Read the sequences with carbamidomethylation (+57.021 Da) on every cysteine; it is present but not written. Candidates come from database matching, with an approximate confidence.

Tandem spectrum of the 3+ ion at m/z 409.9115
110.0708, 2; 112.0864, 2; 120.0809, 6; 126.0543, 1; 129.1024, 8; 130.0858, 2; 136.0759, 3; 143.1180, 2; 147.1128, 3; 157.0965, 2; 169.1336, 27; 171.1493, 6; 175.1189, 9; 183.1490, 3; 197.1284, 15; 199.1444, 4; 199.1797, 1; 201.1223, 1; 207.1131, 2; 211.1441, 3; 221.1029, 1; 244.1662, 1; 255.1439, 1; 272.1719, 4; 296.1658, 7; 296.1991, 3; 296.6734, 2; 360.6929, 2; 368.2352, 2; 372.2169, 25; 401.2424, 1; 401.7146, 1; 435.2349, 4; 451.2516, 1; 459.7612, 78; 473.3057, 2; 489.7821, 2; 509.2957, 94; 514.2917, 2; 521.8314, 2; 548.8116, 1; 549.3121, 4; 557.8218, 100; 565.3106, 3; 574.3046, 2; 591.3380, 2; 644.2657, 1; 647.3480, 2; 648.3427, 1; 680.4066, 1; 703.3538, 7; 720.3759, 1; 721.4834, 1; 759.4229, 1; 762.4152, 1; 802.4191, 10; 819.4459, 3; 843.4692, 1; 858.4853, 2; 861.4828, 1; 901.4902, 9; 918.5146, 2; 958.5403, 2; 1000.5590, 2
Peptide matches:
1. IPVVVERYPR	high
Modified residues: none
Chemical formula: C57H94N16O14
Theoretical neutral mass: 1226.7135 Da
Matched intensity: 86%
Backbone bonds with an ion: 9 of 9
Neutral mass: 1226.713 Da
Order not fixed by the main ion series: none
Fragment ions:
110.0708, 2 = n/a; 112.0864, 2 = imm R-NH3; 120.0809, 6 = n/a; 126.0543, 1 = n/a; 129.1024, 8 = n/a; 130.0858, 2 = n/a; 136.0759, 3 = imm Y; 143.1180, 2 = n/a; 147.1128, 3 = n/a; 157.0965, 2 = n/a; 169.1336, 27 = internal PV-CO; 171.1493, 6 = internal VV-CO; 175.1189, 9 = y1; 183.1490, 3 = a2; 197.1284, 15 = internal PV; 199.1444, 4 = internal VV; 199.1797, 1 = n/a; 201.1223, 1 = n/a; 207.1131, 2 = n/a; 211.1441, 3 = b2; 221.1029, 1 = n/a; 244.1662, 1 = n/a; 255.1439, 1 = y2-NH3; 272.1719, 4 = y2; 296.1658, 7 = n/a; 296.1991, 3 = internal PVV; 296.6734, 2 = n/a; 360.6929, 2 = y5^2+; 368.2352, 2 = n/a; 372.2169, 25 = y9^3+; 401.2424, 1 = n/a; 401.7146, 1 = y6-NH3^2+; 435.2349, 4 = y3; 451.2516, 1 = y7-NH3^2+; 459.7612, 78 = y7^2+; 473.3057, 2 = n/a; 489.7821, 2 = n/a; 509.2957, 94 = y8^2+; 514.2917, 2 = n/a; 521.8314, 2 = n/a; 548.8116, 1 = y9-H2O^2+; 549.3121, 4 = y9-NH3^2+; 557.8218, 100 = y9^2+; 565.3106, 3 = n/a; 574.3046, 2 = y4-NH3; 591.3380, 2 = y4; 644.2657, 1 = n/a; 647.3480, 2 = n/a; 648.3427, 1 = n/a; 680.4066, 1 = internal PVVVER; 703.3538, 7 = y5-NH3; 720.3759, 1 = y5; 721.4834, 1 = n/a; 759.4229, 1 = n/a; 762.4152, 1 = n/a; 802.4191, 10 = y6-NH3; 819.4459, 3 = y6; 843.4692, 1 = n/a; 858.4853, 2 = n/a; 861.4828, 1 = n/a; 901.4902, 9 = y7-NH3; 918.5146, 2 = y7; 958.5403, 2 = n/a; 1000.5590, 2 = y8-NH3

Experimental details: How were the ions fragmented? By HCD. Source: synthetic peptides.